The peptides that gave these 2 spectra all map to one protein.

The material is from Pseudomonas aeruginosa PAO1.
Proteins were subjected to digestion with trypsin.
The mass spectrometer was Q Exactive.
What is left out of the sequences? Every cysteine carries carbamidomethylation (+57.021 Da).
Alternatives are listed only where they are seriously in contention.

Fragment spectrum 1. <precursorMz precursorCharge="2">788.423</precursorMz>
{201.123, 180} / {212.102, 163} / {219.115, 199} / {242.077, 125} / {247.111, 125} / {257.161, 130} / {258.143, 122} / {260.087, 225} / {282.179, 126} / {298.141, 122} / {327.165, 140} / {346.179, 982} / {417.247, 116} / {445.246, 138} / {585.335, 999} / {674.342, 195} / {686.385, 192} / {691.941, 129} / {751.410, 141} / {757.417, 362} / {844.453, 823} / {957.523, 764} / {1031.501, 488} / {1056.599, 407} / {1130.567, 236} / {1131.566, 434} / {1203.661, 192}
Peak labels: 585.34 is y5, 686.39 is y6, 757.42 is y7, 844.45 is y8, 957.52 is y9, 1056.60 is y10, 1203.66 is y11, 260.09 is b3, 257.16 is y2-H2O, 258.14 is y2-NH3, 751.41 is y14-NH3^2, 242.08 is b3-H2O, 201.12 is int. SL, 212.10 is int. PN
Putative peptide: GDSLFVLSATPNVQK
Assignment confidence: 99%
Likely interfering peptide: VVM(ox)VVEEVAADELR/2 at m/z 787.91, with 346.18 is b3, 417.25 is y3, 445.25 is b4, 674.34 is y6, 1031.50 is y9, 1130.57 is y10

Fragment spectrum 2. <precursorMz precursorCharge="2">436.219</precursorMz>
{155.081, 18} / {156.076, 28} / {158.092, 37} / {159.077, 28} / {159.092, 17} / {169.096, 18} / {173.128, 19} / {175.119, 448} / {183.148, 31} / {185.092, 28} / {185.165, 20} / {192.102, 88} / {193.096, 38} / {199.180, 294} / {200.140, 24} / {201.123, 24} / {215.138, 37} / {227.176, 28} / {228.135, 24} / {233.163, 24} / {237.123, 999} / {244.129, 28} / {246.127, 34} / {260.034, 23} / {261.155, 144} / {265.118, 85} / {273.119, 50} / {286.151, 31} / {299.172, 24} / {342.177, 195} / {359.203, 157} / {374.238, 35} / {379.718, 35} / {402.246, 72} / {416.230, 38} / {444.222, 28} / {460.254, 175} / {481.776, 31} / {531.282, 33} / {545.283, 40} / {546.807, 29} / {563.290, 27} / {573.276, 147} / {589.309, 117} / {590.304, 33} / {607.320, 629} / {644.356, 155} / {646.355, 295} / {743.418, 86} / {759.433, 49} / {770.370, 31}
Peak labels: 175.12 is y1, 359.20 is y3, 460.25 is y4, 607.32 is y5, 265.12 is b2, 158.09 is y1-NH3, 342.18 is y3-NH3, 589.31 is y5-H2O, 237.12 is a2, 185.09 is int. PS
Putative peptide: TYFTPSR
Assignment confidence: 99%

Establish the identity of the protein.
Probable zinc protease (PA0372, Q9I6C2).

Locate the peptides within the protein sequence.
GDSLFVLSATPNVQK (339-353), TYFTPSR (440-446).

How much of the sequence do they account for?
They cover 22 of 465 residues (5%).